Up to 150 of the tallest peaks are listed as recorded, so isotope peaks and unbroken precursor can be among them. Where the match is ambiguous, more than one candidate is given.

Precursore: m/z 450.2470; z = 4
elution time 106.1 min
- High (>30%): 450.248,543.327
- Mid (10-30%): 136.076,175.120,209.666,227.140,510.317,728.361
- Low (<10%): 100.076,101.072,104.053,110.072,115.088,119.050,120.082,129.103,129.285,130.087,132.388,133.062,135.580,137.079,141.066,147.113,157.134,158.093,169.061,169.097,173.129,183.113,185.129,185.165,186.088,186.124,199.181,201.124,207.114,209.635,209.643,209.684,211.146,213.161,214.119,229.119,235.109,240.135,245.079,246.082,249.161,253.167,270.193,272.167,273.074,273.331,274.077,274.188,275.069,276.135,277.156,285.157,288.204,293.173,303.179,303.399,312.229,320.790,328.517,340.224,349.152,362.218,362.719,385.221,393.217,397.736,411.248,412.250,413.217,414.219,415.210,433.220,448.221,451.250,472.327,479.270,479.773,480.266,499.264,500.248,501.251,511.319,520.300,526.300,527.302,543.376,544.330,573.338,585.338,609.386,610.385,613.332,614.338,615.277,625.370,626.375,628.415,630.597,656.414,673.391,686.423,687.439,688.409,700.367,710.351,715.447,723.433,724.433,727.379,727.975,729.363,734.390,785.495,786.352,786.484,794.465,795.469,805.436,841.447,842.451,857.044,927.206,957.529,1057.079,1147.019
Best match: LRN[Deamidated]DLDLYANVVHVR 99%
Formula: C79H128N24O24; Calculated monoisotopic mass: 1796.9533 Da; Error: +3.1 ppm; Intensity explained: 52%; Backbone bonds with an ion: 13 of 14; Protein: Isocitric dehydrogenase subunit beta (Idh3b, Q9VD58); Residues: 121-135; Taxon: Drosophila melanogaster; Observed mass: 1796.959 Da; Residues whose order the peaks leave open: L1-R2
Ion assignments:
175.120,y1 +R
274.188,y2 +V
411.248,y3 +H
510.317,y4 +V
609.386,y5 +V
723.433,y6 +N
362.218,y6(2+)
794.465,y7 +A
397.736,y7(2+)
957.529,y8 +Y
479.270,y8(2+)
270.193,b2 +LR
385.221,b3 +N[Deamidated]
500.248,b4 +D
613.332,b5 +L
728.361,b6 +D
841.447,b7 +L
158.093,y1-17
253.167,b2-17
710.351,b6-18
585.338,a5
700.367,a6
450.248,prec(4+)
285.157,internal ANV
349.152,internal YAN
448.221,internal YANV
110.072,immonium H
136.076,immonium Y
137.079,immonium Y M+1
362.719,y6(2+) M+1
412.250,y3 M+1
479.773,y8(2+) M+1
501.251,b4 M+1
511.319,y4 M+1
610.385,y5 M+1
614.338,b5 M+1
724.433,y6 M+1
729.363,b6 M+1
795.469,y7 M+1
842.451,b7 M+1

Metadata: Sample from Drosophila melanogaster. Protease: trypsin. Fragmentation = HCD.